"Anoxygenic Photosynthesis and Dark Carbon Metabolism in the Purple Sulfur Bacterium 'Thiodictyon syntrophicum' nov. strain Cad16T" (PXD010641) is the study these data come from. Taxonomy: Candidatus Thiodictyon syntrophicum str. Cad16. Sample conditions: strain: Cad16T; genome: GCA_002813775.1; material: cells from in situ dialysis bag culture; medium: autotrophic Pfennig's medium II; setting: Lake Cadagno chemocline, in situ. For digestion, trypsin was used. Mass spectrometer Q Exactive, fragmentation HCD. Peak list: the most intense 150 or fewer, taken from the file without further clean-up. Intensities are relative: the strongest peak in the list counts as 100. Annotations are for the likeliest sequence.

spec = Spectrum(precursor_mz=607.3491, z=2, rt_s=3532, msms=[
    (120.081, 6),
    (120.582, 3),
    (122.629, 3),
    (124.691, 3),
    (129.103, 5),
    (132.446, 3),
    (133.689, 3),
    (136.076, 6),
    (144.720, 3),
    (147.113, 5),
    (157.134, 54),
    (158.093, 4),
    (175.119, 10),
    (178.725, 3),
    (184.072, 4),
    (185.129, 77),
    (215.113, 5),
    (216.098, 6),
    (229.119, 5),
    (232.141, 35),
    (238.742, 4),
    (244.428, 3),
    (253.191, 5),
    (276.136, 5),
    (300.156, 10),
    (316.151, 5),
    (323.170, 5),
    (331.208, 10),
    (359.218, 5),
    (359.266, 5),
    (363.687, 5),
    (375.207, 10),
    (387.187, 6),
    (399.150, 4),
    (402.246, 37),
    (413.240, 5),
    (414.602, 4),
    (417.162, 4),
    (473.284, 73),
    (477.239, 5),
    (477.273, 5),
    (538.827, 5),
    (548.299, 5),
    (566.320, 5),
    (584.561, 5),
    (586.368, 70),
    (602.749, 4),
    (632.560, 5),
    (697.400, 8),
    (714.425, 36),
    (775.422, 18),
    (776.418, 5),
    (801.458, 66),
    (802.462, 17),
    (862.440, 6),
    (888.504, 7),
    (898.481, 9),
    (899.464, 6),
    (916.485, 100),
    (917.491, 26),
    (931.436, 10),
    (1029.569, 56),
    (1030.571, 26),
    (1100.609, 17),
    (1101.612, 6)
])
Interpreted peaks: y(1) +R at 175.119, y(2) +G at 232.141, y(3) +V at 331.208, y(4) +A at 402.246, y(5) +A at 473.284, y(6) +L at 586.368, y(7) +Q at 714.425, y(8) +S at 801.458, y(9) +D at 916.485, y(10) +L at 1029.569, y(11) +A at 1100.609, b(2) +LA at 185.129, b(4) +LD at 413.240, y(1)-NH3 at 158.093, y(2)-NH3 at 215.113, y(7)-NH3 at 697.400, y(9)-H2O at 898.481, y(9)-NH3 at 899.464, a(2) at 157.134, int(SQ) at 216.098, int(LD) at 229.119, int(ALD) at 300.156, int(LDS) at 316.151, int(ALDS) at 387.187, y(8) 13C at 802.462, y(9) 13C at 917.491, y(10) 13C at 1030.571, y(11) 13C at 1101.612
Leading candidate: LALDSQLAAVGR
Conf.: very strong
Modifications: none; Precursor error: +0.8 ppm; Intensity explained: 80%; Cleavages seen: 11 of 11; Taxon: Candidatus Thiodictyon; Neutral mass: 1212.684 Da